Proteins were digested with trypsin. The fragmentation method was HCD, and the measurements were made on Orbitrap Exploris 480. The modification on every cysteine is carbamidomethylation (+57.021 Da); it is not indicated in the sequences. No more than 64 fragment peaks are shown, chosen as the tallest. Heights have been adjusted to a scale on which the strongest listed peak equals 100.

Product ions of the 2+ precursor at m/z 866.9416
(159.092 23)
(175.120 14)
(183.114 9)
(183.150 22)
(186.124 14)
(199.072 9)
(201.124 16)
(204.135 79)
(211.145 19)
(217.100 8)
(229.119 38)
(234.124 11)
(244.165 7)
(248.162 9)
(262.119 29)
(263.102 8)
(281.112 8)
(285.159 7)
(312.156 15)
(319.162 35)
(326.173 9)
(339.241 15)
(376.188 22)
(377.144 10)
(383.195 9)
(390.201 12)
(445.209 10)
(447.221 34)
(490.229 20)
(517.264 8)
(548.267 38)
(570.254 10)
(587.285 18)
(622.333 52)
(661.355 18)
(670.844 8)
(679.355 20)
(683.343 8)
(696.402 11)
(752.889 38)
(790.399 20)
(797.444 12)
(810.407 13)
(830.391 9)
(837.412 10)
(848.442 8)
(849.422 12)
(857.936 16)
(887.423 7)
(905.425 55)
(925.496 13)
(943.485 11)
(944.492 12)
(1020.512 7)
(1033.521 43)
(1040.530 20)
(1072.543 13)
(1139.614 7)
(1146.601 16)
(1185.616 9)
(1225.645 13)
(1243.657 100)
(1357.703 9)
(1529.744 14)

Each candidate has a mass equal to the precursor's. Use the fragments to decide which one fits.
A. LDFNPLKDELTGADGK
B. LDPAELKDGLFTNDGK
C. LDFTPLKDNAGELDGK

A.

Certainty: 0.99
Peak labels: 183.150 = internal PL-CO, 186.124 = y2-H2O+, 201.124 = a2+, 204.135 = y2+, 211.145 = internal PL, 229.119 = b2+, 234.124 = internal FN-CO, 262.119 = internal FN, 263.102 = internal DF, 319.162 = y3+, 339.241 = internal PLK, 376.188 = b3+, 377.144 = internal DFN, 390.201 = y4+, 447.221 = y5+, 490.229 = b4+, 517.264 = y10++, 548.267 = y6+, 570.254 = b5-NH3+, 587.285 = b5+, 622.333 = y12++, 661.355 = y7+, 670.844 = y13-NH3++, 679.355 = y13++, 683.343 = b6-NH3+, 752.889 = y14++, 790.399 = y8+, 810.407 = y15++, 857.936 = precursor-H2O++, 887.423 = y9-H2O+, 905.425 = y9+, 943.485 = b8+, 944.492 = b8+ 13C, 1033.521 = y10+, 1072.543 = b9+, 1146.601 = y11+, 1185.616 = b10+, 1225.645 = y12-H2O+, 1243.657 = y12+, 1357.703 = y13+, 1529.744 = b14+